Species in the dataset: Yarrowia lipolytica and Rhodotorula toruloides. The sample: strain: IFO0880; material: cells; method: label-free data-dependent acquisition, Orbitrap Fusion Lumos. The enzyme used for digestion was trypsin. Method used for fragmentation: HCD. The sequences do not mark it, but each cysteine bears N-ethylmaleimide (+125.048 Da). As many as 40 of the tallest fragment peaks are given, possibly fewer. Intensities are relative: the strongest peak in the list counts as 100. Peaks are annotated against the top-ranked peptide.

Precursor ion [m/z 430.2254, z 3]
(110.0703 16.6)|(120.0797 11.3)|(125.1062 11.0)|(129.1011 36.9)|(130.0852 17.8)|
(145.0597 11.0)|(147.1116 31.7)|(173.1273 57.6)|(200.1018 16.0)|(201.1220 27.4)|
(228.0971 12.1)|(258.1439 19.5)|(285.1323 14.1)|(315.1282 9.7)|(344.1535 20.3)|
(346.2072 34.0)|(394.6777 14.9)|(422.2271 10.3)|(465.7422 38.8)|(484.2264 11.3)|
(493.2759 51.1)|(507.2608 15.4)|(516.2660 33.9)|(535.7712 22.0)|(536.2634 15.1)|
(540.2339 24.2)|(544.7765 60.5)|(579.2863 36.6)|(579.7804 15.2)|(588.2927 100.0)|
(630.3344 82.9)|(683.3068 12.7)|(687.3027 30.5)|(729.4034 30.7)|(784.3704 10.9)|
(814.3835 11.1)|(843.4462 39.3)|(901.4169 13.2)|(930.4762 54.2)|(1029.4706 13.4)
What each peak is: y1 at 147.1116 | y3 at 346.2072 | y4 at 493.2759 | y5 at 630.3344 | y6 at 729.4034 | y7 at 843.4462 | y7++ at 422.2271 | y8 at 930.4762 | y8++ at 465.7422 | y9++ at 516.2660 | y10++ at 544.7765 | y11++ at 588.2927 | b2 at 201.1220 | b3 at 258.1439 | y1-H2O at 129.1011 | y1-NH3 at 130.0852 | y9-H2O++ at 507.2608 | y10-H2O++ at 535.7712 | y10-NH3++ at 536.2634 | y11-H2O++ at 579.2863 | y11-NH3++ at 579.7804 | a2 at 173.1273 | int SG at 145.0597 | int AQ at 200.1018 | int HF at 285.1323 | int HFAQ at 484.2264 | immonium H at 110.0703 | immonium F at 120.0797
Proposed sequence: LSGTSNVHFAQK, 0.99
Mods: none
Calculated monoisotopic mass: 1287.6571 Da
Precursor error: -2.2 ppm
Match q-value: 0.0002